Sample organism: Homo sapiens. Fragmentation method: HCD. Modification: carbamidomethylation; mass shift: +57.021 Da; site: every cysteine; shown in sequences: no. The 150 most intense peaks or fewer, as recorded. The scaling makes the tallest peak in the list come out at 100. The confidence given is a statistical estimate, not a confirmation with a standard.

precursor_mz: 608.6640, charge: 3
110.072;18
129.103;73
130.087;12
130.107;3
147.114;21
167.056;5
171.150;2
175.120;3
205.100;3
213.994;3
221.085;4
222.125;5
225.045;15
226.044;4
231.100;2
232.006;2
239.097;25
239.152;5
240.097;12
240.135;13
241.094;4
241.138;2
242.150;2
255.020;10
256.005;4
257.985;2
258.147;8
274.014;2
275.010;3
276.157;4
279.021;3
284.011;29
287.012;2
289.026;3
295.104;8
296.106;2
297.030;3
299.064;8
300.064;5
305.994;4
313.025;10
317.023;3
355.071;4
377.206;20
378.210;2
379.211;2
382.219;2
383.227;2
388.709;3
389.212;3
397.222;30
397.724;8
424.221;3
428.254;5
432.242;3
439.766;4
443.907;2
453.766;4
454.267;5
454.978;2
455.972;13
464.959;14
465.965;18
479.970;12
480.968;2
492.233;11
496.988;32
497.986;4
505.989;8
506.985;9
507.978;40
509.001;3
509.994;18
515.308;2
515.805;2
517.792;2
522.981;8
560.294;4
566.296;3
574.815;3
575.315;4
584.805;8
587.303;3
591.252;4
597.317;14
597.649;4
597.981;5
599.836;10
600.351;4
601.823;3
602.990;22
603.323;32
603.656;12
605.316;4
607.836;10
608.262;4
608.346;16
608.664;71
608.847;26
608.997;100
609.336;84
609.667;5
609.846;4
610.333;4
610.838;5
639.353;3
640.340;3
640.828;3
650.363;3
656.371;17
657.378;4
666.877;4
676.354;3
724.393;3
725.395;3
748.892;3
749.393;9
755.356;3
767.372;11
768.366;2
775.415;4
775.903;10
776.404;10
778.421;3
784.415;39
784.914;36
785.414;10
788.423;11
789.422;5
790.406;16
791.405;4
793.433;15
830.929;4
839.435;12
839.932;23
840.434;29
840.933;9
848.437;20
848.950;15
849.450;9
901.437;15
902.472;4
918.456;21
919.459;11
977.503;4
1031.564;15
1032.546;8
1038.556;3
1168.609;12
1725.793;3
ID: KQASIQHIQNAIDTEK - very high
Monoisotopic mass: 1822.9537 Da
Mass error: +9.0 ppm
Intensity explained: 60%
Source protein: ATP synthase peripheral stalk subunit b, mitochondrial (ATP5PB, P24539)
Identified fragments: 608.997 precursor^3+ 13C | 609.336 precursor^3+ 13C2 | 129.103 y1-H2O | 608.664 precursor^3+ | 784.415 y14^2+ | 784.914 y14^2+ 13C | 603.323 precursor-NH3^3+ 13C | 397.222 b7^2+ | 840.434 y15-NH3^2+ 13C | 839.932 y15-NH3^2+ | 602.990 precursor-NH3^3+ | 147.114 y1 | 918.456 y8 | 377.206 y3 | 848.437 y15^2+ | 110.072 imm(H) | 656.371 b6 | 790.406 y7 | 901.437 y8-NH3 | 793.433 b7 | 240.135 b2-NH3 | 603.656 precursor-NH3^3+ 13C2 | 130.087 y1-NH3 | 839.435 b15^2+ | 1168.609 y10 | 919.459 y8 13C | 492.233 y4 | 775.903 y14-NH3^2+ | 785.414 y14^2+ 13C2 | 776.404 y14-NH3^2+ 13C | 840.933 y15-NH3^2+ 13C2 | 397.724 b7^2+ 13C | 258.147 y2-H2O | 584.805 y10^2+ | 239.152 b2-H2O | 609.667 precursor^3+ 13C3 | 454.267 b8^2+ 13C | 830.929 b15-NH3^2+ | 276.157 y2 | 666.877 b12^2+ | 605.316 y5 | 453.766 b8^2+ | 575.315 b10^2+ 13C | 791.405 y7 13C | 657.378 b6 13C | 676.354 y6 | 748.892 y13^2+ | 639.353 b6-NH3 | 388.709 b7-NH3^2+ | 601.823 b11-NH3^2+ | 566.296 b10-NH3^2+ | 389.212 b7-NH3^2+ 13C | 724.393 b13^2+ | 574.815 b10^2+ | 130.107 y1-H2O 13C | 587.303 y5-H2O | 379.211 internal-IQH | 517.792 b9^2+ | 241.138 b2-NH3 13C | 242.150 internal-IQ | 231.100 internal-TE | 378.210 y3 13C